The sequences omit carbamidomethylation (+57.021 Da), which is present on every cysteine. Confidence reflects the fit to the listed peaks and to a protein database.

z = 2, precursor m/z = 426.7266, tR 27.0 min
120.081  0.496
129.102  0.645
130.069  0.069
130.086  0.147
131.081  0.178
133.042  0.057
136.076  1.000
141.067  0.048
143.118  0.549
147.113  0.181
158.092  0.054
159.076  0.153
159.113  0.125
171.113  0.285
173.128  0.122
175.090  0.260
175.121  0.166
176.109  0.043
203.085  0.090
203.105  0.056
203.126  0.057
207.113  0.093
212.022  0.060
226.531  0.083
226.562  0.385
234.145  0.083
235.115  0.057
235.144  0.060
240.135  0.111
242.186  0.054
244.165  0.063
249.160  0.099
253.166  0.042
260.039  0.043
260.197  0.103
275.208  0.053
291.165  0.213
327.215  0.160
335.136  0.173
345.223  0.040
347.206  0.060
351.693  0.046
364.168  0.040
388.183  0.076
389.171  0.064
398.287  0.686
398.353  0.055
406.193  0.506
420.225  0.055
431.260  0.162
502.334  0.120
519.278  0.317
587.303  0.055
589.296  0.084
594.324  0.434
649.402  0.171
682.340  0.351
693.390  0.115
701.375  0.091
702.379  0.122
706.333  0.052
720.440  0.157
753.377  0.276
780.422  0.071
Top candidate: VAYLDGSK 99%
Modifications: none; Chemical formula: C38H61N9O13; Calculated mass: 851.4389 Da; Precursor mass error: -0.3 ppm; Measured neutral mass: 851.439 Da
Identified fragments: 136.076 (Y immonium) | 129.102 (y1-H2O) | 143.118 (a2) | 406.193 (y4) | 682.340 (y6) | 519.278 (y5) | 171.113 (b2) | 753.377 (y7) | 291.165 (y3) | 147.113 (y1) | 130.086 (y1-NH3) | 234.145 (y2) | 388.183 (y4-H2O) | 706.333 (b7)

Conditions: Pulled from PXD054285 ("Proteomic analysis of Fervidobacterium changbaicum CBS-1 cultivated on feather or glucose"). Sample species: Fervidobacterium changbaicum. Conditions of this sample: strain: CBS-1; genome: CP026721. The enzyme used for digestion was trypsin. Source instrument: Orbitrap Exploris 480.